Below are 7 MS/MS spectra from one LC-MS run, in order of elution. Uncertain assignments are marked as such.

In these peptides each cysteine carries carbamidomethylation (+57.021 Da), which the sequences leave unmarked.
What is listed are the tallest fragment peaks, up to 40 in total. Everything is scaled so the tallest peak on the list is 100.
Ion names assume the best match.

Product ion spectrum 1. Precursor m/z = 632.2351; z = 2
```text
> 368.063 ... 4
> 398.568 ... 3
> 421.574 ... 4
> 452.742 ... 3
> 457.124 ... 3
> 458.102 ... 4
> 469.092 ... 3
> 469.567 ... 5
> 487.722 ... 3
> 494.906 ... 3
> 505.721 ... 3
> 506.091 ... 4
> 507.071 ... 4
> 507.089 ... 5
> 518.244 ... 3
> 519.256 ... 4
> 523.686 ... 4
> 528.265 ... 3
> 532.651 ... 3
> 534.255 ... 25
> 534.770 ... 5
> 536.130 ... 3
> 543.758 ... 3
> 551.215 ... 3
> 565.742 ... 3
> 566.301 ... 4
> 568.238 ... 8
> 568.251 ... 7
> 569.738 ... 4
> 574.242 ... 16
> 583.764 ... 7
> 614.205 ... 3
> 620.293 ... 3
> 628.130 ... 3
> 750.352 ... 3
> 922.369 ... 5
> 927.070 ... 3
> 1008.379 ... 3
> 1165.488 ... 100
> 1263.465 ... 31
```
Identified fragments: y_4 at 518.244, p at 1263.465
ID: S(ph)SRPAS(ph)PCNK (prob. 0.35) / SS(ph)RPAS(ph)PCNK (prob. 0.20) / S(ph)S(ph)RPASPCNK (prob. 0.05)
The fragments leave the site open.

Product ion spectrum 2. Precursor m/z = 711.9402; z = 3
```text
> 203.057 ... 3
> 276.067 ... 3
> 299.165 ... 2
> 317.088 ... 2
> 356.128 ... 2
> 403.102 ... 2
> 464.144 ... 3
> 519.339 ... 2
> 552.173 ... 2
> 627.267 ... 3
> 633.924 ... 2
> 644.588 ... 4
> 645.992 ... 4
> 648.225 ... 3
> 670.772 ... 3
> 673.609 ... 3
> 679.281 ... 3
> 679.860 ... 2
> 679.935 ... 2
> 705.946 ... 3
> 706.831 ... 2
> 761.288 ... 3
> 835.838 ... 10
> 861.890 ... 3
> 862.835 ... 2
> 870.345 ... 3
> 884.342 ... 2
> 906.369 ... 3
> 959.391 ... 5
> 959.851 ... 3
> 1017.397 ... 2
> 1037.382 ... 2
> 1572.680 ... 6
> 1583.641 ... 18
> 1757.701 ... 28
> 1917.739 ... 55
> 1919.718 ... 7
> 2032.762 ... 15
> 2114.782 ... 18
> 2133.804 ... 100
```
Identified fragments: internal DC at 276.067, b_4 at 464.144, y_11++ at 627.267, y_12++ at 670.772, p-H3PO4+++ at 679.281, p-H2O+++ at 705.946, y_16++ at 835.838, y_17-H2O++ at 870.345, b_10 at 1037.382, y_16-H3PO4 at 1572.680, y_15 at 1583.641, y_17 at 1757.701, y_18 at 1917.739, y_19 at 2032.762, p at 2133.804
ID: TDCSSGDASRPSSDNADS(ph)PK (prob. 0.60) / TDCSSGDASRPSS(ph)DNADSPK (prob. 0.15) / TDCSSGDASRPS(ph)SDNADSPK (prob. 0.15)
The fragments leave the site open.

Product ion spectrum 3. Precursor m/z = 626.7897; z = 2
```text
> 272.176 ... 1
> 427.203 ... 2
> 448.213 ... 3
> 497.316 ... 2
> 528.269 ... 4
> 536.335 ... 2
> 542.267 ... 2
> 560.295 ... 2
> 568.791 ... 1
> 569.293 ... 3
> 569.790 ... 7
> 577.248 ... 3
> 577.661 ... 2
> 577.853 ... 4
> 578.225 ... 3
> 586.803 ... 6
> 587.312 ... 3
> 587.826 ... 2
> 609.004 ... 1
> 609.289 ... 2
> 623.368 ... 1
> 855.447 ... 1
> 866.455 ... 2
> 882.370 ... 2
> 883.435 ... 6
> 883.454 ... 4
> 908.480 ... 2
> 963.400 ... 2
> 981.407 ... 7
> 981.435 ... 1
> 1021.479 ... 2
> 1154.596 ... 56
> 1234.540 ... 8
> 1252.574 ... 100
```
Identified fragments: y_2 at 272.176, y_5-H2O at 569.293, y_5 at 587.312, b_9-H3PO4 at 883.435, b_9-H2O at 963.400, b_9 at 981.407, y_8 at 981.435, p at 1252.574
ID: AEAAS(ph)RSEVPR (prob. 0.75) / AEAASRS(ph)EVPR (prob. 0.15)
The fragments leave the site open.

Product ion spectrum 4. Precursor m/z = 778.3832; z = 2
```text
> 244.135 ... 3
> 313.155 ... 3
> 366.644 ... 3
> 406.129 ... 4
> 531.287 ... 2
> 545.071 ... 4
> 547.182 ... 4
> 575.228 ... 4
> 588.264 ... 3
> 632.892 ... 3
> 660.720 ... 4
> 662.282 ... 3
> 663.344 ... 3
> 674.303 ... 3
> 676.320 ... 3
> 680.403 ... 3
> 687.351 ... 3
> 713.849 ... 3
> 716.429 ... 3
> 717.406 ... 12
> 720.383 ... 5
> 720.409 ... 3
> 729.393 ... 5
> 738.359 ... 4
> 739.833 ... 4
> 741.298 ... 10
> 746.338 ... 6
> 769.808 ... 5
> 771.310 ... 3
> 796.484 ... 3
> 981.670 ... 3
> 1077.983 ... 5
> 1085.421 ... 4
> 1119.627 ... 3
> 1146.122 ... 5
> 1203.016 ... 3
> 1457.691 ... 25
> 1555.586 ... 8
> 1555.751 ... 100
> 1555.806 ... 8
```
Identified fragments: b_6-H3PO4 at 662.282, p-H3PO4++ at 729.393, y_7 at 796.484, b_9 at 1085.421, p at 1555.751
ID: IKSS(ph)PS(ph)PEVVKPK (prob. 0.25) / IKS(ph)SPS(ph)PEVVKPK (prob. 0.20) / IKS(ph)S(ph)PSPEVVKPK (prob. 0.15)
The fragments leave the site open.

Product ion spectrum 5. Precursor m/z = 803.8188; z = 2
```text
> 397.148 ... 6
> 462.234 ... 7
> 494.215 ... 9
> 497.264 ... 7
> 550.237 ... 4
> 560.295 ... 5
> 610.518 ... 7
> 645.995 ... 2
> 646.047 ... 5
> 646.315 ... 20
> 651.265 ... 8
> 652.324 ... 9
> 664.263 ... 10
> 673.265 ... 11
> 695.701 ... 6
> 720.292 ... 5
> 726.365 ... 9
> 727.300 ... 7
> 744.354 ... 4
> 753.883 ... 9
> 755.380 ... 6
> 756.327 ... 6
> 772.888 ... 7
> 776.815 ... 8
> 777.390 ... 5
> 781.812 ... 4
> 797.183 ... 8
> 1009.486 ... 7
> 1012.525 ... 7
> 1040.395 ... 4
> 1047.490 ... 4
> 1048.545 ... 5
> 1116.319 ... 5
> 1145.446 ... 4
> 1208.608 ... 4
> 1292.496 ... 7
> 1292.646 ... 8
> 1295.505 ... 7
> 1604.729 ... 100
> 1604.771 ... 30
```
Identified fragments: y_5 at 560.295, y_12-H2O++ at 673.265, y_6 at 727.300, y_7-H3PO4 at 744.354, y_9-H2O at 1040.395, y_10 at 1145.446, y_11 at 1292.496
ID: NEAFSSEDS(ph)LGENK (prob. 0.85)

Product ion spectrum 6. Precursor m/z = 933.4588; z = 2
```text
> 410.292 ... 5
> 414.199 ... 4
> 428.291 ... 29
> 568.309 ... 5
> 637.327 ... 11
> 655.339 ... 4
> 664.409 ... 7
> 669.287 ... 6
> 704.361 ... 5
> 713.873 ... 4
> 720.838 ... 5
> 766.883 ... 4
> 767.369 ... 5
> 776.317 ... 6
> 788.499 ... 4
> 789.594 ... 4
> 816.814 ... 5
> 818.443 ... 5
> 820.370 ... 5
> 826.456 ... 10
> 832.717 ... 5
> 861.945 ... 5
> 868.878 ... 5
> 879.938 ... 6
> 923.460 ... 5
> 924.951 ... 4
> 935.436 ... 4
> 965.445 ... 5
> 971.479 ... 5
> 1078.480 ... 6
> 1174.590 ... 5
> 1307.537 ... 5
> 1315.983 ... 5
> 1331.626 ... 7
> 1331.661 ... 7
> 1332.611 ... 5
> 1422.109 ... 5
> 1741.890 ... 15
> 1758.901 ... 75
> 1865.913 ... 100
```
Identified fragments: b_14++ at 669.287, p-NH3++ at 924.951
ID: NAAGAISKPS(ph)DSTGPITAK (prob. 0.15) / NAAGAISKPSDST(ph)GPITAK (prob. 0.15) / NAAGAIS(ph)KPSDSTGPITAK (prob. 0.10) / NAAGAISKPSDSTGPIT(ph)AK (prob. 0.10)
The fragments leave the site open.

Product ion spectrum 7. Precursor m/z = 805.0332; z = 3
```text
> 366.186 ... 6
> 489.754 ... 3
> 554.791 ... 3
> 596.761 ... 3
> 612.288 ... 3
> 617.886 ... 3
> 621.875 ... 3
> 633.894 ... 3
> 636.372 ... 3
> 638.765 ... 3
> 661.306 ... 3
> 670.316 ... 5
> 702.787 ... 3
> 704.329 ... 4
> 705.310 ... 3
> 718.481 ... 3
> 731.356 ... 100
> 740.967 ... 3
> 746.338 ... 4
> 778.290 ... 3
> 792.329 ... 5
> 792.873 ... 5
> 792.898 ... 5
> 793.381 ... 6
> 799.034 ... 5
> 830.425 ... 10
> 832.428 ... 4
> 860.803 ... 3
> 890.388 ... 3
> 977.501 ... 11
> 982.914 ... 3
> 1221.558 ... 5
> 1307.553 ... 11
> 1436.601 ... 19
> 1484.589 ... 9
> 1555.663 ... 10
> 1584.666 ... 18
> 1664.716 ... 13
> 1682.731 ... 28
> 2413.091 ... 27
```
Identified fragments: y_7++ at 366.186, b_11++ at 596.761, y_13++ at 704.329, y_7 at 731.356, b_14++ at 792.329, b_15-H3PO4++ at 792.873, b_15-H3PO4++ iso1 at 793.381, p-H2O+++ at 799.034, y_8 at 830.425, b_16++ at 890.388, y_9 at 977.501, b_18-NH3++ at 982.914, y_11 at 1221.558, b_12 at 1307.553, b_13 at 1436.601, b_15-H2O at 1664.716, b_15 at 1682.731, p at 2413.091
ID: VKAS(ph)PITNDGEDEFVPSDGLDK (prob. 0.80) / VKASPIT(ph)NDGEDEFVPSDGLDK (prob. 0.10)
The fragments leave the site open.

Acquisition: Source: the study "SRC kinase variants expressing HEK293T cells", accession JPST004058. Sampled organism(s): Homo sapiens. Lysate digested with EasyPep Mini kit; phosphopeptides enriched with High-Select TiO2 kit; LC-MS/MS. Cleavage enzyme: trypsin.